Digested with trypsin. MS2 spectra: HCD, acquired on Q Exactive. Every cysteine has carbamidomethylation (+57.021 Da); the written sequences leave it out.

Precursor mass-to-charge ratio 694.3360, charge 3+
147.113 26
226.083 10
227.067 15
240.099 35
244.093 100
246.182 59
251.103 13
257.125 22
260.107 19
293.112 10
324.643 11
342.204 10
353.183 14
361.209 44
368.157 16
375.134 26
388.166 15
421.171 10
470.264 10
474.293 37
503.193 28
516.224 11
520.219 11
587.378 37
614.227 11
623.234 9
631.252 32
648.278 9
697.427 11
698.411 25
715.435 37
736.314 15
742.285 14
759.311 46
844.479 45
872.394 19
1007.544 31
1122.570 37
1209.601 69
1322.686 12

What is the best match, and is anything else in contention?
{"DQMQQQLSDYEQLLDVK": "99%"}

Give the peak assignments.
b2 244.093 | y10 1209.601 | y2 246.182 | b6 759.311 | y7 844.479 | y3 361.209 | y9 1122.570 | y4 474.293 | y5 587.378 | y6 715.435 | b5 631.252 | y8 1007.544 | b4 503.193 | y1 147.113 | b3 375.134 | y6-NH3 698.411 | int. QQ 257.125 | int. QM 260.107 | b7 872.394 | b2-NH3 227.067 | int. QMQ 388.166 | b6-NH3 742.285 | y11 1322.686 | y6-H2O 697.427 | b5-NH3 614.227 | int. QMQQ 516.224 | int. LLD 342.204 | int. YE 293.112 | int. YEQ 421.171 | int. QLLD 470.264 | b2-H2O 226.083